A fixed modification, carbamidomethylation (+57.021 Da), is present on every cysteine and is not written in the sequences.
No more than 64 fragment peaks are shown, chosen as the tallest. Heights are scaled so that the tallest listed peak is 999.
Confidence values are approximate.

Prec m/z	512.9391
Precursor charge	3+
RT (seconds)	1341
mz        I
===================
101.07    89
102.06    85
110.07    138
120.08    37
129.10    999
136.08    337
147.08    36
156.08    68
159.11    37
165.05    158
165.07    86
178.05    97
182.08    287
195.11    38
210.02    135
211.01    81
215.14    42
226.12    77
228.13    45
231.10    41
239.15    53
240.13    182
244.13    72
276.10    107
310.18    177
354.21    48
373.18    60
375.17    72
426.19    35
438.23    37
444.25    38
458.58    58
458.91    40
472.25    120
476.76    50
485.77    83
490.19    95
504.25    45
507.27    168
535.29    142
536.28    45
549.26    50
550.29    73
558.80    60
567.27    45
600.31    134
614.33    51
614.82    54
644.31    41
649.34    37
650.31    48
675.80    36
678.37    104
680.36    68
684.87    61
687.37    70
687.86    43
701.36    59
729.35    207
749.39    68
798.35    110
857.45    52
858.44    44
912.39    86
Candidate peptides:
1. SREVQEKIEQKY (prob. 99%)
PTMs: none; Monoisotopic mass: 1535.7944 Da; Mass error: +0.7 ppm; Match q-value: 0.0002; Residues the ladder does not order: S1-E3
Fragment ions:
136.08: imm(Y)
182.08: y(1)
729.35: b(6)
310.18: y(2)
507.27: precursor-NH3+++
600.31: b(5)
472.25: b(4)
678.37: b(11)++
101.07: imm(Q)
102.06: imm(E)
485.77: b(8)++
550.29: b(9)++
680.36: y(5)
373.18: b(3)
701.36: a(6)
857.45: b(7)
549.26: y(4)-H2O
476.76: b(8)-H2O++
438.23: y(3)

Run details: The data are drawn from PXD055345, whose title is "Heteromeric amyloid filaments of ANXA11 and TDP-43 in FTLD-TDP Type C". The sample comes from Homo sapiens. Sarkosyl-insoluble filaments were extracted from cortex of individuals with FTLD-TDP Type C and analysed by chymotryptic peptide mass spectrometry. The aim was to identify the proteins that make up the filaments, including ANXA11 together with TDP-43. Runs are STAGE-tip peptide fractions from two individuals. Sarkosyl-insoluble filaments, HFIP disassembly, urea, reduction/alkylation, chymotrypsin digestion, STAGE-tip fractionation (5-60% MeCN), nanoLC C18, Q Exactive Plus, DDA top15. Experimental condition: material: prefrontal cortex, sarkosyl-insoluble filament extract; clinical group: FTLD-TDP type C; extract: sarkosyl-insoluble, chymotrypsin digest; fraction: 1. Digest: chymotrypsin. Setup: Q Exactive Plus, HCD.